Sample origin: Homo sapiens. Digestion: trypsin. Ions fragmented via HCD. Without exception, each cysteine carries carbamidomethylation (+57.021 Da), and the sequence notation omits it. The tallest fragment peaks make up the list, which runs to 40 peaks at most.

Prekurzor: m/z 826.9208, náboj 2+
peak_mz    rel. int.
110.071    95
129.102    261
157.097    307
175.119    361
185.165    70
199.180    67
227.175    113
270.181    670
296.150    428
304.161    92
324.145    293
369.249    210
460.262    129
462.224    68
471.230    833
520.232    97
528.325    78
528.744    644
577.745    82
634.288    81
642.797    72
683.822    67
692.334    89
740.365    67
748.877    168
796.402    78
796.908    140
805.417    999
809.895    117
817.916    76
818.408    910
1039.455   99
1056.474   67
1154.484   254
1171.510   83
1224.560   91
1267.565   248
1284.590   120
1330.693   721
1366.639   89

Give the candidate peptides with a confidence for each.
[Carbamyl]-ILVLDDTNHERER
Probability: 99%

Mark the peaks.
| m/z | ion |
|---|---|
| 818.408 | prec-17(2+) |
| 471.230 | y(7)(2+) |
| 270.181 | b(2) |
| 528.744 | y(8)(2+) |
| 175.119 | y(1) |
| 157.097 | b(1) |
| 129.102 | a(1) |
| 1154.484 | y(9)-17 |
| 1267.565 | y(10)-17 |
| 369.249 | b(3) |
| 748.877 | y(12)(2+) |
| 460.262 | y(3) |
| 1284.590 | y(10) |
| 1039.455 | y(8)-17 |
| 520.232 | y(8)-17(2+) |
| 110.071 | H immonium |
| 304.161 | y(2) |
| 692.334 | y(11)(2+) |
| 1366.639 | y(11)-17 |
| 1171.510 | y(9) |
| 577.745 | y(9)-17(2+) |
| 634.288 | y(10)-17(2+) |
| 817.916 | prec-18(2+) |
| 642.797 | y(10)(2+) |
| 462.224 | y(7)-18(2+) |
| 740.365 | y(12)-17(2+) |
| 683.822 | y(11)-17(2+) |
| 1056.474 | y(8) |

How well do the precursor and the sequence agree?
That is an error of -0.5 ppm, since the calculated m/z is 826.9212.

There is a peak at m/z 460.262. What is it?
The peak at m/z 460.262 is assigned to y(3), which represents the last 3 residues (RER), charge 1+.